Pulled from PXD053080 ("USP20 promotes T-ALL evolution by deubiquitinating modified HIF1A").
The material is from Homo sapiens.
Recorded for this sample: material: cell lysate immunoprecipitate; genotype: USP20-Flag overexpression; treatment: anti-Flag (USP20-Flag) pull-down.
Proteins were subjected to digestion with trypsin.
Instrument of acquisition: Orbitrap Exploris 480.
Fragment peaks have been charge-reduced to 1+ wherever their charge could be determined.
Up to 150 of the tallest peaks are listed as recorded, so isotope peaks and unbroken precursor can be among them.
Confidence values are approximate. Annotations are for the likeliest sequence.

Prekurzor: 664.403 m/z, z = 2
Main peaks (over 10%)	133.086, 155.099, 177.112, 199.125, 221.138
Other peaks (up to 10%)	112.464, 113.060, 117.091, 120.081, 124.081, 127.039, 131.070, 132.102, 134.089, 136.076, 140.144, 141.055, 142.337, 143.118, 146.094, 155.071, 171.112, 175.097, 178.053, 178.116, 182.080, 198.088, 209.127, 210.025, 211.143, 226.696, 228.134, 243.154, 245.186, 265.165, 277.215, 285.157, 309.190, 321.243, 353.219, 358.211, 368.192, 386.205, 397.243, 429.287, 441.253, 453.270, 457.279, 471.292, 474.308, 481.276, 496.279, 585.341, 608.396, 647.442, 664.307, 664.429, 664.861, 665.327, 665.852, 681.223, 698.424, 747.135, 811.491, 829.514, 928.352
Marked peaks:
120.081,immonium F
132.102,y1
143.118,a2
171.112,b2
245.186,y2
285.157,b3
358.211,a4
368.192,b4-18
386.205,b4
481.276,b5-18
829.514,y7
Putative IDs:
* GLNTIPLFVQLL 80%
Neutral mass: 1326.791 Da